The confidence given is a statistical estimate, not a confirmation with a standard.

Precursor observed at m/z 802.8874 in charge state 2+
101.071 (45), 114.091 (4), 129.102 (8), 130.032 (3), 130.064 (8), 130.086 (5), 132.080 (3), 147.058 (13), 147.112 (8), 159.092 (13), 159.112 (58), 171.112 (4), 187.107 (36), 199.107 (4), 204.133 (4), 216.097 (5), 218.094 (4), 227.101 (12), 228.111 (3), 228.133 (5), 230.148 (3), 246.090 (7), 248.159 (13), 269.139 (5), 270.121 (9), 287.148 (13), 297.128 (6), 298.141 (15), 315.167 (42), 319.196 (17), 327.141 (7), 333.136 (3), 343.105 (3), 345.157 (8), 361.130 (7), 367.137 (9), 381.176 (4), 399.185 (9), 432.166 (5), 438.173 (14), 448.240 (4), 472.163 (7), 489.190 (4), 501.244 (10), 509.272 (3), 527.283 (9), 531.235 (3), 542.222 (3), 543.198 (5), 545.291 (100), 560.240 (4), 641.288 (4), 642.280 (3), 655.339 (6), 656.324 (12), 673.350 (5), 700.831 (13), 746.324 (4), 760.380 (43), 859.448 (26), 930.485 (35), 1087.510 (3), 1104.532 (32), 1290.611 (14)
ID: SVQWC(+71.04)AVSQPEATK
Probability: 0.90
Mods: propionamide on C5
Formula: C69H109N19O23S
Calculated mass: 1603.7664 Da
Precursor mass error: -3.9 ppm
Bonds covered: 12 of 13
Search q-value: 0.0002
Source protein: Lactotransferrin (LTF, P02788)
Position in protein: 24-37
Species: Homo sapiens
Observed mass: 1603.760 Da
Residues the ladder does not order: S1-V2
Ion assignments:
y1: 147.112
y2: 248.159
y3: 319.196
y4: 448.240
y5: 545.291
y6: 673.350
y7: 760.380
y8: 859.448
y9: 930.485
y10: 1104.532
y11: 1290.611
b2: 187.107
b3: 315.167
b4: 501.244
b6: 746.324
y1-18: 129.102
y1-17: 130.086
y2-18: 230.148
y5-18: 527.283
y6-18: 655.339
y6-17: 656.324
y10-17: 1087.510
y12-18^2+: 700.831
b3-17: 298.141
a2: 159.112
int(AV): 171.112
int(PE-28): 199.107
int(SQ): 216.097
int(C(+71.04)A-28): 218.094
int(PE): 227.101
int(VQ): 228.133
int(C(+71.04)A): 246.090
int(WC(+71.04)-28): 333.136
int(C(+71.04)AV): 345.157
int(WC(+71.04)): 361.130
int(PEAT): 399.185
int(WC(+71.04)A): 432.166
int(QWC(+71.04)): 489.190
int(WC(+71.04)AV): 531.235
Imm-Q: 101.071
Imm-W: 159.092

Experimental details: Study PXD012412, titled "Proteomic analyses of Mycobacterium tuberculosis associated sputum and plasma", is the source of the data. Organisms in this study: Mycobacterium tuberculosis and Homo sapiens. Recorded for this sample: extract: FASP tryptic digest. Digested with trypsin. Spectra from Q Exactive, fragmentation method HCD.